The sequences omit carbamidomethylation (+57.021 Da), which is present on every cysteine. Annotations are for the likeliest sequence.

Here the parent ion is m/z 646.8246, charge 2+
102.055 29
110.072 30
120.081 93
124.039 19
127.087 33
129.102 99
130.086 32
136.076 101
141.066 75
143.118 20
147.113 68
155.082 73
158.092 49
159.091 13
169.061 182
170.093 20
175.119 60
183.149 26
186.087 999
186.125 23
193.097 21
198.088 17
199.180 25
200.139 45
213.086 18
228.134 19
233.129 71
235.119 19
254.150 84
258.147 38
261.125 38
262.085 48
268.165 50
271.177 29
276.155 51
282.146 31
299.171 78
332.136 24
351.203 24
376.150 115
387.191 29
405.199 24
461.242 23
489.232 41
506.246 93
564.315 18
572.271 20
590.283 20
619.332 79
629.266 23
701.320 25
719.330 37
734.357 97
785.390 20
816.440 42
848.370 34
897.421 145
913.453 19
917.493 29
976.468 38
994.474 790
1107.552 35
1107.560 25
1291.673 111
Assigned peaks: 186.087 = b2, 994.474 = y8, 169.061 = b2-NH3, 897.421 = y7, 376.150 = int(PYD), 136.076 = imm(Y), 129.102 = y1-H2O, 734.357 = y6, 506.246 = y4, 619.332 = y5, 299.171 = b3, 233.129 = int(PY-CO), 147.113 = y1, 276.155 = y2, 158.092 = a2, 200.139 = int(NL-CO), 489.232 = y8-NH3^2, 261.125 = int(PY), 976.468 = y8-H2O, 258.147 = y2-H2O, 719.330 = int(PYDLTE), 130.086 = y1-NH3, 282.146 = b3-NH3, 102.055 = imm(E), 271.177 = a3, 387.191 = y3-H2O, 1107.560 = y9, 405.199 = y3, 590.283 = int(PYDLT), 228.134 = int(NL)
Top candidate: ANLPYDLTEEK, very high, 99%
Modified residues: none; Elemental formula: C57H89N13O21; Calculated monoisotopic mass: 1291.6296 Da; Observed mass: 1291.635 Da; Cleavage: one end was not made by the enzyme; Residues whose order the peaks leave open: A1-N2

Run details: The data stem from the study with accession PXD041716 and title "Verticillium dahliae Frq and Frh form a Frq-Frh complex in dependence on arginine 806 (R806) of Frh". The sample material stems from Verticillium dahliae JR2. Conditions of this sample: strain: JR2; material: mycelium; medium: simulated xylem medium; time: 2 days; extract: GFP pull-down eluate. Enzyme: trypsin. The peptides were measured on Q Exactive HF. Where isotope peaks gave a fragment's charge, it was converted to its singly charged m/z.